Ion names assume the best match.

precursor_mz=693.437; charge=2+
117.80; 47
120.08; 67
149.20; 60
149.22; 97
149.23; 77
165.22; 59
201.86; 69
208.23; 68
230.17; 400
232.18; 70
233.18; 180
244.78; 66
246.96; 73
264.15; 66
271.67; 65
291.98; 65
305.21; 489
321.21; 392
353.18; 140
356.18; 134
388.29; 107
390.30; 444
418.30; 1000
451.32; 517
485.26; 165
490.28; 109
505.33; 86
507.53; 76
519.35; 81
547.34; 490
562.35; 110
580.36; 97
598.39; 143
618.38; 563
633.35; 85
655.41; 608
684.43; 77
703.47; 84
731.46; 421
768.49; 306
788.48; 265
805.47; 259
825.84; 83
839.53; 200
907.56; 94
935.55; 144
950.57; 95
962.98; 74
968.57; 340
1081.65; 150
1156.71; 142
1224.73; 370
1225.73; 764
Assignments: 120.08 = F immonium, 305.21 = cleaved tag, 390.30 = a1, 418.30 = b1, 451.32 = y1, 519.35 = a2, 547.34 = b2, 598.39 = y2, 618.38 = b3, 655.41 = y3, 684.43 = parent-H2O²⁺, 703.47 = a4, 731.46 = b4, 768.49 = y4, 788.48 = b5, 839.53 = y5, 907.56 = a6, 935.55 = b6, 950.57 = y6-H2O, 968.57 = y6
Best hit: [TMTpro]-IEALGFK[TMTpro] 0.99
Molecular formula: C53[13C]14H110N10[15N]4O16
Calculated mass: 1384.8575 Da
Backbone bonds with an ion: 6 of 6
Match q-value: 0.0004
Observed mass: 1384.859 Da

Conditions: Sample source (organism): Mus musculus. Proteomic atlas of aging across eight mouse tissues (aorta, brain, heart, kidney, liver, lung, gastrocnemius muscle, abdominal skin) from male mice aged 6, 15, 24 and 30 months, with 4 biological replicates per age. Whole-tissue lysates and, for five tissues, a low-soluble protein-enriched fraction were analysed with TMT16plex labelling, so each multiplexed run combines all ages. The sample: strain: C57BL/6J; genotype: wild type; mixed in run: ages 6, 15, 24 and 30 months. The digestion used trypsin. Recorded on Orbitrap Fusion Lumos.